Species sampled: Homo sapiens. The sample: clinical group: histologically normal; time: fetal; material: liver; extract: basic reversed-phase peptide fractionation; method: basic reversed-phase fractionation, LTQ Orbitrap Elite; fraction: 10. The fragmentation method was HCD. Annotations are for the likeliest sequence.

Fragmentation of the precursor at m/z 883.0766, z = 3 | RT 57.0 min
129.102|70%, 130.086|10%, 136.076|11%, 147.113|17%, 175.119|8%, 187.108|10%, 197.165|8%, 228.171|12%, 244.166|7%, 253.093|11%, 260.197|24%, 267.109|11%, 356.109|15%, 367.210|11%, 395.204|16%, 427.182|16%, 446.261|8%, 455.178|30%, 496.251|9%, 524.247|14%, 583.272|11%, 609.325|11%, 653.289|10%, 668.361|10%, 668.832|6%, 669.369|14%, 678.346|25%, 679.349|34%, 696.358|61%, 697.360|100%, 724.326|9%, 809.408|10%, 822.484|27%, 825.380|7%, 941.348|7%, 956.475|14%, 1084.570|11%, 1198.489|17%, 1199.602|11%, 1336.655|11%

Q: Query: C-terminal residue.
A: Lysine, symbol K.

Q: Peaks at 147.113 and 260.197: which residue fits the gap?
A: The two peaks differ by 113.084; this matches leucine or isoleucine (L/I), residue mass 113.084.

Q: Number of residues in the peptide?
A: 23 residues long.

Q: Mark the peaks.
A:
  129.102 y1-18
  260.197 y2
  1198.489 b11
  147.113 y1
  395.204 b4
  524.247 b5
  956.475 y8
  1199.602 y10
  136.076 imm(Y)
  367.210 a4
  1084.570 y9
  1336.655 y11
  609.325 y5
  653.289 b6
  809.408 y7
  130.086 y1-17
  724.326 b7
  496.251 a5
  446.261 y4
  825.380 b8
  668.832 y11^2

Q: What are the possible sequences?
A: TGVHEEATEEDIHDKFAEYGEIK
Assignment confidence: 99%

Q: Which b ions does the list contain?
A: b4, b5, b6, b7, b8 and b11.